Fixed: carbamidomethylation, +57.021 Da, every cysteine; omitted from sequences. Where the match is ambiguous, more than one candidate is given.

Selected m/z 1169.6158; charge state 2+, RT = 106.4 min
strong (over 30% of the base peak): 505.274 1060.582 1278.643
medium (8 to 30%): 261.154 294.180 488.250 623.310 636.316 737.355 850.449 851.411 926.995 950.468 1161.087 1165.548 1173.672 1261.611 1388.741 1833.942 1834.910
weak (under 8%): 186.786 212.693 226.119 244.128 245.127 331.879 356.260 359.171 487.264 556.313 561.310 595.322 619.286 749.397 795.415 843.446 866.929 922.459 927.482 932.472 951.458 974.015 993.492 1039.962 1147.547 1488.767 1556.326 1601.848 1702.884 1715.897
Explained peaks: y2 +NK (261.154) | y4 +PF (505.274) | y5 +M (636.316) | y6 +L (749.397) | y7 +T (850.449) | y9 +PL (1060.582) | y10 +L (1173.672) | y12 +SQ (1388.741) | y14 +NV (1601.848) | y15 +N (1715.897) | y16 2+ +H (926.995) | b6 (623.310) | b7 +N (737.355) | b8 +N (851.411) | b9 +V (950.468) | b11 +SQ (1165.548) | b12 +L (1278.643) | b14 +PL (1488.767) | b15 2+ +T (795.415) | b16 +L (1702.884) | b17 +M (1833.942) | y2-NH3 (244.128) | y4-H2O (487.264) | y4-NH3 (488.250) | y5-NH3 (619.286) | b9-H2O (932.472) | b11-H2O (1147.547) | b12-NH3 (1261.611) | b16-NH3 2+ (843.446) | p-NH3 2+ (1161.087) | internal PF (245.127) | internal PFN (359.171) | internal PLTLM (556.313)
Best match: ITAEAHNNVSQLPLTLMPFNK
Estimated confidence: 99%
PTMs: none
Mass error: +0.8 ppm
Explained intensity: 83%
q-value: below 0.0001
Organism: Bacillus atrophaeus
Measured neutral mass: 2337.217 Da
Stretches of unproven order: I1-A5, S10-Q11, P13-L14, P18-F19, N20-K21

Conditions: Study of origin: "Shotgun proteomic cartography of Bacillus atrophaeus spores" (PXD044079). The origin of the sample is Bacillus atrophaeus ATCC 9372. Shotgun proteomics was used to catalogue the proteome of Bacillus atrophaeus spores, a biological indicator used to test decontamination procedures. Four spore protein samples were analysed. The sample: strain: ATCC 9372; material: spores; extract: SDS-PAGE single band, trypsin digest. Cleavage enzyme: trypsin. Tandem mass spectra were obtained on Q Exactive HF.